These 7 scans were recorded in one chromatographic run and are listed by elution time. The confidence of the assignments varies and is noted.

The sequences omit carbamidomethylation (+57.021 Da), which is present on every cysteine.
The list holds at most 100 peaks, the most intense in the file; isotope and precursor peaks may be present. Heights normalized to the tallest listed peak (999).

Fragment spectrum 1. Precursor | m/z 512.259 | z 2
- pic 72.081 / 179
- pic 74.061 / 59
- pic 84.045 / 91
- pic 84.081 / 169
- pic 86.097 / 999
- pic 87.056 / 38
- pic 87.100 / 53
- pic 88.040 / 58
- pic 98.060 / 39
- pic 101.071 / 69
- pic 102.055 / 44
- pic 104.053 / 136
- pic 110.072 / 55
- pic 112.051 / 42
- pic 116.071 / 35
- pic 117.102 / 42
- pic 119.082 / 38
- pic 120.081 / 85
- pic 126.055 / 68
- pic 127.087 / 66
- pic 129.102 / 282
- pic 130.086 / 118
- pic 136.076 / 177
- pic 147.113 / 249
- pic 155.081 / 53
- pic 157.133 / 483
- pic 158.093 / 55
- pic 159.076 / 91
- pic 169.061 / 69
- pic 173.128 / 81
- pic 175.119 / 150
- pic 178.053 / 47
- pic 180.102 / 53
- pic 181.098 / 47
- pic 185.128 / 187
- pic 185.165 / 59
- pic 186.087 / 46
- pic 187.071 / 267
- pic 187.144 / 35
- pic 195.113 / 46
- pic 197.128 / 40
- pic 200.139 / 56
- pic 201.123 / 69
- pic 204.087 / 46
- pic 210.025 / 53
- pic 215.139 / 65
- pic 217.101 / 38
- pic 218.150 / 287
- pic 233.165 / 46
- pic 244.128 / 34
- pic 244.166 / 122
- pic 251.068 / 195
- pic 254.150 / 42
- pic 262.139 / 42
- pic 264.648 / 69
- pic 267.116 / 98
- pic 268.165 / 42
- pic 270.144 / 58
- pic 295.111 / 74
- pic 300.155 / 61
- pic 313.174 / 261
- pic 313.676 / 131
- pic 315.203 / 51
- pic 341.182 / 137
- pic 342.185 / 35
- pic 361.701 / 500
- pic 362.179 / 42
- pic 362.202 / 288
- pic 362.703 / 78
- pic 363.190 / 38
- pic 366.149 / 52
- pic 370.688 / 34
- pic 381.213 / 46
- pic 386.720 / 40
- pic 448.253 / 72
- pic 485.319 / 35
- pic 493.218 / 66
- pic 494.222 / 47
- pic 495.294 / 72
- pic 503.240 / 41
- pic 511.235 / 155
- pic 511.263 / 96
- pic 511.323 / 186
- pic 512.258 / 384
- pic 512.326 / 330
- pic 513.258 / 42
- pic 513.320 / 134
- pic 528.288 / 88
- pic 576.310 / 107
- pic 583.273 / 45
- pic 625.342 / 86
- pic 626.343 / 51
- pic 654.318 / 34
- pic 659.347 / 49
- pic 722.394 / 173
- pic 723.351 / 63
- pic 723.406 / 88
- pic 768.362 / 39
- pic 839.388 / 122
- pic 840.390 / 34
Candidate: AIANAGYTDK
Confidence: 90%
Elemental formula: C44H70N12O16 | Observed mass: 1022.503 Da | Stretches of unproven order: A1-I2, G6-Y7
Fragment ions: 74.061 imm T, 84.081 imm K-17, 86.097 imm L/I, 87.056 imm N, 87.100 imm L/I 13C, 88.040 imm D, 129.102 y1-18, 130.086 y1-17, 136.076 imm Y, 147.113 y1, 157.133 a2, 185.128 b2, 244.128 y2-18, 262.139 y2, 363.190 y3, 512.258 p(2+), 583.273 y5, 654.318 y6, 768.362 y7, 839.388 y8, 840.390 y8 13C

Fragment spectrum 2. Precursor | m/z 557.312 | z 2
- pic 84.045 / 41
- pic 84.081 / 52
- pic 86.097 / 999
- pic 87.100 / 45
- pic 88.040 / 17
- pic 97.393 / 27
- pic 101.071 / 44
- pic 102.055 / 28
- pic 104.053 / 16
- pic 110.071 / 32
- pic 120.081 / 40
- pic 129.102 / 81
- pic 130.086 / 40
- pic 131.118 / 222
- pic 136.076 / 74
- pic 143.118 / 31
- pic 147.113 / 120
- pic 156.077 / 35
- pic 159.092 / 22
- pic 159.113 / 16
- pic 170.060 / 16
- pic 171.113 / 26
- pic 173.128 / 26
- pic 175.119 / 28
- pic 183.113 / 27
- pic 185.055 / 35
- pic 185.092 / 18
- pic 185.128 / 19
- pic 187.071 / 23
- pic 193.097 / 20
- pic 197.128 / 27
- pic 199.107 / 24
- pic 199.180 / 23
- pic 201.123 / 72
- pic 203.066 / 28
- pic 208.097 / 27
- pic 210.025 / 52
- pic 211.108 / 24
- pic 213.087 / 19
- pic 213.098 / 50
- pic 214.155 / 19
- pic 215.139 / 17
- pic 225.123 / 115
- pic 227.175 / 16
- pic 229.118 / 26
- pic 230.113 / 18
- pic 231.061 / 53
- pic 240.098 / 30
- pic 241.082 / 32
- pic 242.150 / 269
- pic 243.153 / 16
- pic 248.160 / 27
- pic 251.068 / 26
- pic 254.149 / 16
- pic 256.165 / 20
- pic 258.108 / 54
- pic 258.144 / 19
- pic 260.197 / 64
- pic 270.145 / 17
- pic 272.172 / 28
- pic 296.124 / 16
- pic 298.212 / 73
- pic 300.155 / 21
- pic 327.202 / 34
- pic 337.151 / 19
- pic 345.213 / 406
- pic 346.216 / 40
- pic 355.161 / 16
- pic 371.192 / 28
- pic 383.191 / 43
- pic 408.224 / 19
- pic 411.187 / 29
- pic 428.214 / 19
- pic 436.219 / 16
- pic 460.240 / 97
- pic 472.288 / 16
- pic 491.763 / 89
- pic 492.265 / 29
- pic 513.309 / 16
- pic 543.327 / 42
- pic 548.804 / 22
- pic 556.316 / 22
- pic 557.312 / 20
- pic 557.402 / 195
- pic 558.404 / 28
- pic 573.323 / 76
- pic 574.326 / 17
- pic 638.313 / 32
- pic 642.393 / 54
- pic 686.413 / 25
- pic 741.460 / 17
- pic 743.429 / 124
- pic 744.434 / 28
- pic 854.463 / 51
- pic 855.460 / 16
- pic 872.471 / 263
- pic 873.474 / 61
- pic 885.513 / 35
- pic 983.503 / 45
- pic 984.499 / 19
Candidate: IQEGIIDPTK
Confidence: 99%
Elemental formula: C49H84N12O17 | Observed mass: 1112.609 Da | Stretches of unproven order: I1-Q2
Fragment ions: 84.045 imm E-18, 84.081 imm K-17, 86.097 imm L/I, 87.100 imm L/I 13C, 88.040 imm D, 101.071 imm Q, 102.055 imm E, 129.102 y1-18, 130.086 y1-17, 143.118 internal-GI-28, 147.113 y1, 171.113 internal-GI, 185.092 internal-DP-28, 187.071 internal-EG, 199.107 internal-PT, 199.180 internal-II-28, 201.123 internal-ID-28, 213.087 internal-DP, 214.155 a2, 225.123 b2-17, 227.175 internal-II, 229.118 internal-ID, 230.113 internal-QE-28, 240.098 internal-QE-18, 242.150 b2, 243.153 b2 13C, 248.160 y2, 258.108 internal-QE, 300.155 internal-EGI, 327.202 y3-18, 345.213 y3, 346.216 y3 13C, 371.192 b3, 411.187 b4-17, 428.214 b4, 460.240 y4, 491.763 y9-18(2+), 492.265 y9-18(2+) 13C, 557.312 p(2+), 573.323 y5, 574.326 y5 13C, 686.413 y6, 743.429 y7, 744.434 y7 13C, 854.463 y8-18, 855.460 y8-18 13C, 872.471 y8, 873.474 y8 13C, 983.503 y9-17, 984.499 y9-17 13C

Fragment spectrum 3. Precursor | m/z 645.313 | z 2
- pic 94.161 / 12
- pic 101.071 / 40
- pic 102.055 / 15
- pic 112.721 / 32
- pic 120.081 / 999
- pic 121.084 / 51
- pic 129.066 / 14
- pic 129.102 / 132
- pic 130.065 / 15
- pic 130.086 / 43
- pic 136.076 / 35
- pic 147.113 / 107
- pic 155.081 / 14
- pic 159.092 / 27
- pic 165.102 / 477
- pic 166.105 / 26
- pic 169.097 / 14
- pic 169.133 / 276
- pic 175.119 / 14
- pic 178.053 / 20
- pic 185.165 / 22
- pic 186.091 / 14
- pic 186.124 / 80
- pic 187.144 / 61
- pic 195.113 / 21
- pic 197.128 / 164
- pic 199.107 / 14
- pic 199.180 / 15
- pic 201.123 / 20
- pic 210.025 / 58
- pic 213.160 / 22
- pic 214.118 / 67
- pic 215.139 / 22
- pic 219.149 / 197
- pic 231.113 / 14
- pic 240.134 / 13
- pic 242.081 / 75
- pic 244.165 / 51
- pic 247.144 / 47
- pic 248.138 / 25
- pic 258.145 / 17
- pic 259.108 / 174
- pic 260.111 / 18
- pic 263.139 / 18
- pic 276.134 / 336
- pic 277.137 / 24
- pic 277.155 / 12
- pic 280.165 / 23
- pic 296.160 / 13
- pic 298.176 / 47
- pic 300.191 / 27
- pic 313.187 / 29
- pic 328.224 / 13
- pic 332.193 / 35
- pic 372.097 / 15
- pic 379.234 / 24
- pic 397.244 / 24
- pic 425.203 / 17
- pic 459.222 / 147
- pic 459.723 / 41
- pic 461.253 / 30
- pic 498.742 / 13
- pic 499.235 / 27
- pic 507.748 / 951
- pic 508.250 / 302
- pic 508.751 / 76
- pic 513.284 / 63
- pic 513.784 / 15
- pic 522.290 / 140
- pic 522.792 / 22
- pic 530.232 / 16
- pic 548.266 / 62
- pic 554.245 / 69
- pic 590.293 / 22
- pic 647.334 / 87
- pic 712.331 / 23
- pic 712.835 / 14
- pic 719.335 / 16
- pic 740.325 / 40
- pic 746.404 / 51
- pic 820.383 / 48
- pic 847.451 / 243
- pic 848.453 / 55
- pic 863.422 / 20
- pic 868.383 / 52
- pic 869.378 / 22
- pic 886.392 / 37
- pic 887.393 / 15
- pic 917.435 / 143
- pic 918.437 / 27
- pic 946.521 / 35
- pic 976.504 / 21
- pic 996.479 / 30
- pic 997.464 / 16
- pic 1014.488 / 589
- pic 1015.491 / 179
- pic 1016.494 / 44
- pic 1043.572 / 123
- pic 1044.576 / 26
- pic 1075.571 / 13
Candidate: FQPPTEEWQK
Confidence: 99%
Elemental formula: C60H84N14O18 | Observed mass: 1288.611 Da | Stretches of unproven order: F1-Q2, W8-Q9
Fragment ions: 101.071 imm Q, 102.055 imm E, 120.081 imm F, 121.084 imm F 13C, 129.102 y1-18, 130.086 y1-17, 147.113 y1, 159.092 imm W, 195.113 internal-PP, 199.107 internal-PT, 248.138 a2, 258.145 y2-17, 259.108 b2-17, 260.111 b2-17 13C, 276.134 b2, 277.137 b2 13C, 296.160 internal-PPT, 425.203 internal-PPTE, 459.222 y7(2+), 459.723 y7(2+) 13C, 461.253 y3, 498.742 y8-18(2+), 499.235 y8-17(2+), 507.748 y8(2+), 508.250 y8(2+) 13C, 508.751 y8(2+) 13C2, 554.245 internal-PPTEE, 590.293 y4, 719.335 y5, 740.325 internal-PPTEEW, 820.383 y6, 917.435 y7, 918.437 y7 13C, 996.479 y8-18, 997.464 y8-17, 1014.488 y8, 1015.491 y8 13C, 1016.494 y8 13C2

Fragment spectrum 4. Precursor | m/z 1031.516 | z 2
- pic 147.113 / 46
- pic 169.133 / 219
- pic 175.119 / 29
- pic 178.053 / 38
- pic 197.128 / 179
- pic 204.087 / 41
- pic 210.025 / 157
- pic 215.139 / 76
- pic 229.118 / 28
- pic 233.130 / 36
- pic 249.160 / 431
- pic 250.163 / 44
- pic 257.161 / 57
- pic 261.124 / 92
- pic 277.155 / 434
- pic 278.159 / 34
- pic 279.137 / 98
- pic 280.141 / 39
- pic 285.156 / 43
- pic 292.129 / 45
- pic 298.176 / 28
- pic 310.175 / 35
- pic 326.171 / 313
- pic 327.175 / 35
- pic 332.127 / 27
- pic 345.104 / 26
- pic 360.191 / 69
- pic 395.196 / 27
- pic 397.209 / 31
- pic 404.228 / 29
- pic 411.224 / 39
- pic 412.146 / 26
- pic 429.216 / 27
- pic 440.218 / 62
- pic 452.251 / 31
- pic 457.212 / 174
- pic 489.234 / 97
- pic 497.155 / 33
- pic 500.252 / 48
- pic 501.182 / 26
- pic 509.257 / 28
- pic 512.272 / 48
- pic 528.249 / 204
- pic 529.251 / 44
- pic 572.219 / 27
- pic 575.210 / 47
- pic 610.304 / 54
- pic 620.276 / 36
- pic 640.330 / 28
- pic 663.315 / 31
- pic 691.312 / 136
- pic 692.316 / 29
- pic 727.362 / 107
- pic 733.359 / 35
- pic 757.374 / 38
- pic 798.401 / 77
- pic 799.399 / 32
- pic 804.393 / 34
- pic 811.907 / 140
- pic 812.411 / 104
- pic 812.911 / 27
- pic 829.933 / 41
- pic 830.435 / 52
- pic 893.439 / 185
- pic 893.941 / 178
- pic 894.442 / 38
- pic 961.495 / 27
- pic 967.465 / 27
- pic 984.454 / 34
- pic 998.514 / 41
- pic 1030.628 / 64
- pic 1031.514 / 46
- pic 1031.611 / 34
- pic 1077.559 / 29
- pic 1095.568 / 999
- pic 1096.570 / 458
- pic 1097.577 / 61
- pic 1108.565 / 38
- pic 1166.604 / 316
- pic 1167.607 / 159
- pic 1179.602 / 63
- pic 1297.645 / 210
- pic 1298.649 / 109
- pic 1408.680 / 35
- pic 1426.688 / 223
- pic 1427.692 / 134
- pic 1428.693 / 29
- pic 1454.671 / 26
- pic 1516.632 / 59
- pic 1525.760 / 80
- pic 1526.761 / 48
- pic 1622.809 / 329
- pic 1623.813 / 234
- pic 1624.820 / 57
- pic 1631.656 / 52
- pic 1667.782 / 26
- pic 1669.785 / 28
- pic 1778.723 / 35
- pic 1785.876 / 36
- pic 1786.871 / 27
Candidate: YIYPVEMAPSLASQTTYK
Confidence: 99%
Elemental formula: C95H144N20O29S | Observed mass: 2061.017 Da | Stretches of unproven order: Y1-I2, S10-L11
Fragment ions: 147.113 y1, 169.133 internal-PV-28, 197.128 internal-PV, 229.118 internal-VE, 233.130 internal-YP-28, 249.160 a2, 250.163 a2 13C, 261.124 internal-YP, 277.155 b2, 278.159 b2 13C, 298.176 internal-PSL, 310.175 y2, 326.171 internal-PVE, 327.175 internal-PVE 13C, 332.127 internal-EMA, 360.191 internal-YPV, 411.224 y3, 440.218 b3, 457.212 internal-PVEM, 489.234 internal-YPVE, 512.272 y4, 528.249 internal-PVEMA, 529.251 internal-PVEMA 13C, 640.330 y5, 727.362 y6, 798.401 y7, 799.399 y7 13C, 811.907 y15(2+), 812.411 y15(2+) 13C, 812.911 y15(2+) 13C2, 893.439 y16(2+), 893.941 y16(2+) 13C, 894.442 y16(2+) 13C2, 967.465 b8, 998.514 y9, 1031.514 p(2+), 1077.559 y10-18, 1095.568 y10, 1096.570 y10 13C, 1097.577 y10 13C2, 1166.604 y11, 1167.607 y11 13C, 1297.645 y12, 1298.649 y12 13C, 1408.680 y13-18, 1426.688 y13, 1427.692 y13 13C, 1428.693 y13 13C2, 1525.760 y14, 1526.761 y14 13C, 1622.809 y15, 1623.813 y15 13C, 1624.820 y15 13C2, 1785.876 y16, 1786.871 y16 13C

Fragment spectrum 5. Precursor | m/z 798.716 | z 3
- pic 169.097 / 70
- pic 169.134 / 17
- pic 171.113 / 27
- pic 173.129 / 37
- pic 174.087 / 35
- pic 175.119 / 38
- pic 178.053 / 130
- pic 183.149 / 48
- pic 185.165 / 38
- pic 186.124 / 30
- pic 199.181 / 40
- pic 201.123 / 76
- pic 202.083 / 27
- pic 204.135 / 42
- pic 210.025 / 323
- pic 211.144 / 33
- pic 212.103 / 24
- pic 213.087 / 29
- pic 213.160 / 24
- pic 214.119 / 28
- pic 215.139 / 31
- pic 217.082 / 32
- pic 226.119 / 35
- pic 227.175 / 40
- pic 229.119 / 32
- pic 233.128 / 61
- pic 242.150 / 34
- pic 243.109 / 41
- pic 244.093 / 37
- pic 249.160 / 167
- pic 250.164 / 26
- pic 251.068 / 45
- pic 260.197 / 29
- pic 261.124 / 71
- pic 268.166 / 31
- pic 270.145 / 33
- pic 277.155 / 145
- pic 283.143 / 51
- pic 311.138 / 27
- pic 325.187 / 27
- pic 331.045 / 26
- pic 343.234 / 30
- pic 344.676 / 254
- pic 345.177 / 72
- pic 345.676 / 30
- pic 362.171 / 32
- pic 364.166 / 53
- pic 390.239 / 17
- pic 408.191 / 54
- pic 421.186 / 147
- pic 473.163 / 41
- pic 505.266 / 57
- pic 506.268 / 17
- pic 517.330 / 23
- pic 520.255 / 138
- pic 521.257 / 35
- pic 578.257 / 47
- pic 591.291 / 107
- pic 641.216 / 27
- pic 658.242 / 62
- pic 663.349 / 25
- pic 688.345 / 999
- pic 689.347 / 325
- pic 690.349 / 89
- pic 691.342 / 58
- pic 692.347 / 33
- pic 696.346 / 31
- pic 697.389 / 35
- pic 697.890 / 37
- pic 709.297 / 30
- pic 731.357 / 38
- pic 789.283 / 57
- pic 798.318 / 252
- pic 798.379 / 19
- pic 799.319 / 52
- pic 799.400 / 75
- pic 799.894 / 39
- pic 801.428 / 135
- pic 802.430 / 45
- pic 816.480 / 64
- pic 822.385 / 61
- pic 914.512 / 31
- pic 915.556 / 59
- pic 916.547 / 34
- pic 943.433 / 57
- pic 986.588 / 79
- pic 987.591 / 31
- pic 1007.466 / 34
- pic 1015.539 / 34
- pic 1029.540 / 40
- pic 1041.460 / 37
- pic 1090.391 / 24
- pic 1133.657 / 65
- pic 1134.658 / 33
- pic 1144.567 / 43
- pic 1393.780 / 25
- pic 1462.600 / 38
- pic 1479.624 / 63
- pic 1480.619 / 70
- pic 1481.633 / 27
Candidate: YIIDWMGQNQDDIIPAVGCGK via the M+1 peak
Confidence: 99%
Elemental formula: C105H161N27O33S2 | Observed mass: 2393.126 Da (M+1 peak) | Stretches of unproven order: Y1-I2, G7-Q8, N9-Q10, G20-K21
Fragment ions: 169.097 internal-PA, 171.113 internal-AV, 183.149 internal-IP-28, 186.124 y2-18, 199.181 internal-II-28, 201.123 internal-ID-28, 204.135 y2, 211.144 internal-IP, 227.175 internal-II, 229.119 internal-ID, 243.109 internal-QN, 244.093 internal-QD, 249.160 a2, 250.164 a2 13C, 268.166 internal-PAV, 277.155 b2, 325.187 internal-PAVG, 344.676 y7(2+), 345.177 y7(2+) 13C, 345.676 y7(2+) 13C2, 364.166 y3, 390.239 b3, 421.186 y4, 473.163 internal-NQDD, 505.266 b4, 506.268 b4 13C, 520.255 y5, 521.257 y5 13C, 591.291 y6, 663.349 a5, 688.345 y7, 689.347 y7 13C, 690.349 y7 13C2, 691.342 b5, 692.347 b5 13C, 798.379 p(3+), 801.428 y8, 802.430 y8 13C, 822.385 b6, 914.512 y9, 1007.466 b8, 1029.540 y10, 1144.567 y11, 1462.600 b12-17, 1479.624 b12, 1480.619 b12 13C, 1481.633 b12 13C2

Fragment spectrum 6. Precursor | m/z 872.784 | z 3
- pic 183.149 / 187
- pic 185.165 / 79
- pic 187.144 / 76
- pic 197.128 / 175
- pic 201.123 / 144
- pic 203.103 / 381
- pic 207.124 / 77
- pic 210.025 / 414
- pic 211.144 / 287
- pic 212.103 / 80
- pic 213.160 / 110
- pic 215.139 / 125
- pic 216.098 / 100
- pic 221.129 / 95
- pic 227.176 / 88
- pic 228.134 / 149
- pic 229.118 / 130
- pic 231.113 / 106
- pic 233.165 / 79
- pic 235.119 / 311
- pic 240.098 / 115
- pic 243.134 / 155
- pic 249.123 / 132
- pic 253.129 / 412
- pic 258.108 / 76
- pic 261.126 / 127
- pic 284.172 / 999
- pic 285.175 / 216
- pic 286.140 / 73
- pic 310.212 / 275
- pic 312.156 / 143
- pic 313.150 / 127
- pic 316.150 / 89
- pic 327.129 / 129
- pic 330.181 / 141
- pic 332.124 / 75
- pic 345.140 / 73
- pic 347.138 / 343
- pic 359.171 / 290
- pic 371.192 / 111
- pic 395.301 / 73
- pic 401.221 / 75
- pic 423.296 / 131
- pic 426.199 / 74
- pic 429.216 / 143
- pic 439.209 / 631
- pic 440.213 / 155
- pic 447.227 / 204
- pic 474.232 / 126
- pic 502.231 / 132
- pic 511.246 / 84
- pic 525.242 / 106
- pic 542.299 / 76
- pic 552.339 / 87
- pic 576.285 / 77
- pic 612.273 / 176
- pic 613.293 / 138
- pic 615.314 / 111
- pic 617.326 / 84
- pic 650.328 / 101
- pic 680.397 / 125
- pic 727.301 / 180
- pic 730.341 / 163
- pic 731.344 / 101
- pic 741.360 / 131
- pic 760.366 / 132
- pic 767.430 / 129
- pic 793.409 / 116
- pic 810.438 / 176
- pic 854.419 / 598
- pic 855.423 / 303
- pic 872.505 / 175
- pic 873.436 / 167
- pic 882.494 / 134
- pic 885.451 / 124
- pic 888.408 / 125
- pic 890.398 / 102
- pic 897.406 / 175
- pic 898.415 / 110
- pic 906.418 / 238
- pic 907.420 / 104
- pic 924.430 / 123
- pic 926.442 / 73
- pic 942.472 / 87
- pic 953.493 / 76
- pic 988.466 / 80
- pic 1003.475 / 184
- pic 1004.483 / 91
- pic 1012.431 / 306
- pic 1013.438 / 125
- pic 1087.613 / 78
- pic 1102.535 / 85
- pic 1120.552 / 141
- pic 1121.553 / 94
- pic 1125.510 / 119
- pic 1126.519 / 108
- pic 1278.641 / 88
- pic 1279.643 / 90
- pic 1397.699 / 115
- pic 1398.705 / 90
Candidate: FTVSSDSSLPVILN(+0.98)SGEPLVLEQSP
Confidence: 35%
Competing matches: FTVSSDSSLPVILNSGEPLVLEQSP via the M+1 peak (confidence 25%)
Observed mass: 2615.330 Da
Fragment ions (first sequence): 203.103 y2, 221.129 a2, 231.113 b2-18, 249.123 b2, 313.150 y3-18, 330.181 b3-18, 767.430 y7-18, 882.494 y8, 906.418 b9-18, 907.420 b9-18 13C, 924.430 b9, 1003.475 b10-18, 1004.483 b10-18 13C, 1102.535 b11-18, 1120.552 b11, 1121.553 b11 13C

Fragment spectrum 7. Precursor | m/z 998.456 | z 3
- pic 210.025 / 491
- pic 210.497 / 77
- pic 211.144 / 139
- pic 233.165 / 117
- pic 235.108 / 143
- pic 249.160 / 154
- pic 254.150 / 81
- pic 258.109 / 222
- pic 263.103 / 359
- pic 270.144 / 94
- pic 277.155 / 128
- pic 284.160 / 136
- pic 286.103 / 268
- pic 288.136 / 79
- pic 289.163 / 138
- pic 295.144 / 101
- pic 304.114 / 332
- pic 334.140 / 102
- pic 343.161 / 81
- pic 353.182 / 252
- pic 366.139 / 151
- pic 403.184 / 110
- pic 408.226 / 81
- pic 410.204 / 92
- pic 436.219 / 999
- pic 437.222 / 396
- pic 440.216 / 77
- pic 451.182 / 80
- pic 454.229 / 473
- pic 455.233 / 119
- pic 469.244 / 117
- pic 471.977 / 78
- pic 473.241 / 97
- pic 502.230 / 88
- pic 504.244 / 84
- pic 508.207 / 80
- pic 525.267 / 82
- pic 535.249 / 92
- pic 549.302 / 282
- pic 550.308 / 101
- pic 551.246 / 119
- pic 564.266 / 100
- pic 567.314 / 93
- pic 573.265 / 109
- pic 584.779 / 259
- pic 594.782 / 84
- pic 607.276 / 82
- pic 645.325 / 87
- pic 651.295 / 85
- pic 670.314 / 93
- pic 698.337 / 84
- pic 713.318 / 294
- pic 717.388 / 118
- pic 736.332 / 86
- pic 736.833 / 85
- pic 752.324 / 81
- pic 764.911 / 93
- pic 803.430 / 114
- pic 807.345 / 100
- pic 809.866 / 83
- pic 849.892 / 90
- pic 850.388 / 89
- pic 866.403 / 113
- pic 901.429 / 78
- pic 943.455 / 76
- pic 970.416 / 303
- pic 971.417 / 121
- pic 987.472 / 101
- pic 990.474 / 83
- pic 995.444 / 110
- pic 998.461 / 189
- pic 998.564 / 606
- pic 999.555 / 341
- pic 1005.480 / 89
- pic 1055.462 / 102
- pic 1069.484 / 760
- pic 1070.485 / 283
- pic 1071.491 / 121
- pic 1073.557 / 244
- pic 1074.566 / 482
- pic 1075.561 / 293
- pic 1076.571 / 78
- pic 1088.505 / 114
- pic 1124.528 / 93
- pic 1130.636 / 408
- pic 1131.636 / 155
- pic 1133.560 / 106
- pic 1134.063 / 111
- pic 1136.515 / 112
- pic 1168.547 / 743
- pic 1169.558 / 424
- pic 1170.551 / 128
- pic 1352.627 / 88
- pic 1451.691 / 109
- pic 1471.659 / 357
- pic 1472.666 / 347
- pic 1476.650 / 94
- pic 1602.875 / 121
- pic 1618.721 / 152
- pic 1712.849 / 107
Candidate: YLGYTDEQVVSTDFISSTYSSVFDAAAG
Confidence: 90%
Elemental formula: C134H193N29O49 | Observed mass: 2992.346 Da | Stretches of unproven order: Y1-L2, G3-D6, E7-Q8, S11-D13, I15-S17, T18-V22, F23-G28
Fragment ions: 249.160 a2, 258.109 internal-DAA, 277.155 b2, 286.103 internal-STD-18, 304.114 internal-STD, 334.140 internal-FDA, 403.184 internal-VSTD, 451.182 internal-STDF, 551.246 y6, 713.318 b6, 970.416 b8, 971.417 b8 13C, 998.461 p(3+), 1069.484 b9, 1070.485 b9 13C, 1071.491 b9 13C2, 1088.505 y11, 1168.547 b10, 1169.558 b10 13C, 1471.659 b13, 1472.666 b13 13C, 1618.721 b14

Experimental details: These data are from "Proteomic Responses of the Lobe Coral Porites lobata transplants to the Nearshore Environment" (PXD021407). The sample material stems from Porites lobata. Sample details: material: coral fragment; extract: host S9 post-mitochondrial protein fraction, tryptic digest. Protein cleavage by trypsin. MS2 spectra: HCD, acquired on Q Exactive.